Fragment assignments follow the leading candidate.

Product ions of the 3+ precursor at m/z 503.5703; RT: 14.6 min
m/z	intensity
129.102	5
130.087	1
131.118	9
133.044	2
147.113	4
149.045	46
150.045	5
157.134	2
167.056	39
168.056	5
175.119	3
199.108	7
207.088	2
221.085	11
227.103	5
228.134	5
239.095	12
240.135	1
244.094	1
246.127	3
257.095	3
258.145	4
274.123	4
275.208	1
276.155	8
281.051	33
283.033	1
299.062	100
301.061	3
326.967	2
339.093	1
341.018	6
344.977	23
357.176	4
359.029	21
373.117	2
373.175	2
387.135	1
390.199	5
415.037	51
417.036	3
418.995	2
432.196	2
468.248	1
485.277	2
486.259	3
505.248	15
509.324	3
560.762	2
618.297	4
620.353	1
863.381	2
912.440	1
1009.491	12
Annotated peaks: {"y1": 147.11, "y2": 275.21, "y4": 509.32, "y7": 912.44, "y8": 1009.49, "y8^2": 505.25, "y10^2": 618.30, "b2": 274.12, "y1-H2O": 129.10, "y1-NH3": 130.09, "y5-NH3": 620.35, "y9-H2O^2": 560.76, "a2": 246.13, "imm C(cam)": 133.04}
Rank 1: IC[Carbamidomethyl]PEPC[Carbamidomethyl]DQPHKK
Certainty: 90%
Mods: carbamidomethylation on C2 and carbamidomethylation on C6; Calculated mass: 1507.6912 Da; Precursor error: -1.4 ppm; Explained intensity: 12%; Cleavages seen: 6 of 11; Taxon: Dicentrarchus labrax; Precursor neutral mass: 1507.689 Da; Residues whose order the peaks leave open: I1-C2, P3-E4, C6-Q8, P9-H10

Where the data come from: The sample originates from Dicentrarchus labrax. Experimental condition: material: blood serum. Enzyme used for proteolysis: trypsin. The measurements were made on Orbitrap Exploris 480.